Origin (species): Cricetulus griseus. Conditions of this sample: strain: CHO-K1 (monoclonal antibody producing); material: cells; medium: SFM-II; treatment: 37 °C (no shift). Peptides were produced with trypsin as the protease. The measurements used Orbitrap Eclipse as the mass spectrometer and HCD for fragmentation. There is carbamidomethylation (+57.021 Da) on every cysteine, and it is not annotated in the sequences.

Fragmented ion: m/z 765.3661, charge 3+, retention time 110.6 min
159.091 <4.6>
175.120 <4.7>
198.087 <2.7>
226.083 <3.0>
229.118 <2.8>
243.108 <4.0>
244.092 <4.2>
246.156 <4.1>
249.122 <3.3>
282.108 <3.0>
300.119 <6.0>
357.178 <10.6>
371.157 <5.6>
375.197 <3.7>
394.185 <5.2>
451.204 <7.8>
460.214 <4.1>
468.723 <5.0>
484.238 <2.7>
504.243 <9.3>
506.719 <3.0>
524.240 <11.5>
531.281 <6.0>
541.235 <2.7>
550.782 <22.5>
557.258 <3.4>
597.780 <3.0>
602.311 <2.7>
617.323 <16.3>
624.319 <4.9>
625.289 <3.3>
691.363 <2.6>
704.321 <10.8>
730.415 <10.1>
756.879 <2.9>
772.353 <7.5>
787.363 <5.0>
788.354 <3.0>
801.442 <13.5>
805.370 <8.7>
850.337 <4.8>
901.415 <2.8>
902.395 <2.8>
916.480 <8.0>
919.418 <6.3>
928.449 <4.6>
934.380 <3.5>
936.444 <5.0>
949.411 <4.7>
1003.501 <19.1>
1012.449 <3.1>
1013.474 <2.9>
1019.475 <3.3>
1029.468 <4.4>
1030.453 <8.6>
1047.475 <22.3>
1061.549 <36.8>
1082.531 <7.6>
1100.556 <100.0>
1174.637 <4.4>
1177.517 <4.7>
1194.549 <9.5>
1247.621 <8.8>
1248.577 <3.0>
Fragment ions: y(1) 175.120; y(2) 246.156; y(3) 375.197; y(4) 504.243; y(5) 617.323; y(6) 730.415; y(7) 801.442; y(8) 916.480; y(9) 1003.501; y(10) 1100.556; y(10)++ 550.782; y(11) 1247.621; y(11)++ 624.319; b(6) 557.258; b(7) 704.321; b(8) 805.370; b(9) 919.418; b(10) 1047.475; b(11) 1194.549; y(10)-H2O 1082.531; b(8)-H2O 787.363; b(9)-H2O 901.415; b(9)-NH3 902.395; b(10)-H2O 1029.468; b(10)-NH3 1030.453; b(11)-NH3 1177.517; a(10) 1019.475; int NQ 243.108; int FT 249.122; int PSD-H2O 282.108; int PSD 300.119; int PSDA 371.157; int PSDAL 484.238
Best match: LPDGSSFTNQFPSDALLEEAR
Probability: 98%
Molecular formula: C100H152N26O36 | Calculated monoisotopic mass: 2293.0863 Da | Precursor mass error: -4.3 ppm | Share of listed intensity explained: 67% | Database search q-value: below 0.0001 | Protein: UBX domain-containing protein 4 (Ubxn4, G3GZQ8) | Residues: 324-344 | Protein's organism: Cricetulus griseus